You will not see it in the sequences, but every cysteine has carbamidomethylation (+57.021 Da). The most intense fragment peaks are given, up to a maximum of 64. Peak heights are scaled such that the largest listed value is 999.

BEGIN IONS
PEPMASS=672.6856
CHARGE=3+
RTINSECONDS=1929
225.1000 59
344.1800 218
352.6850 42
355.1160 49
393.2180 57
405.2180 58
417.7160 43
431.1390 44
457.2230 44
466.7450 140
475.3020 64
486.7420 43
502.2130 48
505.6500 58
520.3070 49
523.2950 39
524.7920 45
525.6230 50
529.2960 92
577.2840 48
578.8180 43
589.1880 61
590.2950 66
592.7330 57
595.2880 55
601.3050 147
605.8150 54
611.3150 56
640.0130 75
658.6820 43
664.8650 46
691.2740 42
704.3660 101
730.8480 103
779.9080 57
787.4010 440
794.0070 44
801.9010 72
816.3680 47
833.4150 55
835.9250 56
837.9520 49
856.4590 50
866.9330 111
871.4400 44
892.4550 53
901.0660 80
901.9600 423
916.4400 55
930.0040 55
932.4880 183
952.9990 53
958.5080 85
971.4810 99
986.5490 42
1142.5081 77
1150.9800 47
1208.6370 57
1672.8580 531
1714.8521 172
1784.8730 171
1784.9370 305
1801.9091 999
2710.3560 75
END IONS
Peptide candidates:
* TIEVIDHYIVENDKTAR | 0.99
PTMs: none
Elemental formula: C88H142N24O30
Precursor error: +1.3 ppm
Explained intensity: 50%
From protein: 16S rRNA (Cytidine1402-2'-O)-methyltransferase (SAMN05444388_102645, A0A1M5JQZ3)
Protein's organism: Flavobacterium johnsoniae
Fragment annotation:
mz,ion
475.3020,y4
704.3660,y6
352.6850,y6++
833.4150,y7
932.4880,y8
466.7450,y8++
523.2950,y9++
1208.6370,y10
730.8480,y12++
787.4010,y13++
1672.8580,y14
1801.9091,y15
601.3050,y15+++
344.1800,b3
971.4810,b8
1784.8730,y15-NH3
892.4550,y15-H2O++

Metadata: The sample was sourced from Flavobacterium johnsoniae. Digested with trypsin. The instrument in this experiment was timsTOF Pro.